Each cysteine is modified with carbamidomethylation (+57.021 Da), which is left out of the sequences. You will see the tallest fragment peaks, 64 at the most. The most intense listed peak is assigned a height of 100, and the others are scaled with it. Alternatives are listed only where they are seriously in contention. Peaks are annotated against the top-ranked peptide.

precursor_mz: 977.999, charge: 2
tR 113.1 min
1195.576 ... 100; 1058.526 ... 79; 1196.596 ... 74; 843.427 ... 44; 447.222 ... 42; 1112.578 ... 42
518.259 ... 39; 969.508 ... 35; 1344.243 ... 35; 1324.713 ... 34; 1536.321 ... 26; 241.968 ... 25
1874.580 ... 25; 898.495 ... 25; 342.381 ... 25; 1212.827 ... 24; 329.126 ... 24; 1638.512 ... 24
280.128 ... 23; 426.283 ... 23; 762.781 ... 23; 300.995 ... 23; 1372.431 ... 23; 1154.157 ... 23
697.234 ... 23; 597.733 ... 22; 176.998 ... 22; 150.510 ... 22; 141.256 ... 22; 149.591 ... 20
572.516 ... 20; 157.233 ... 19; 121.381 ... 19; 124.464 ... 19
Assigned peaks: 447.222 y4, 518.259 y5 +A, 843.427 y8 +PDI, 1058.526 y11 +GSA, 1195.576 y12 +H, 1112.578 b11
Candidate peptides: {"ISIFEAVHGSAPDIAGQDK": "90%"}
Modifications: none | Chemical formula: C86H135N23O29 | Matched intensity: 32% | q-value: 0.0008

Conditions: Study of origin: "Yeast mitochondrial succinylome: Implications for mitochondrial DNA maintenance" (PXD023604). The sample material stems from Saccharomyces cerevisiae. Sample details: material: mitochondria (mitoplasts); genotype: wild type; extract: anti-succinyllysine enrichment. Digestion enzyme: trypsin. Fragmentation: HCD; instrument: LTQ Orbitrap Elite.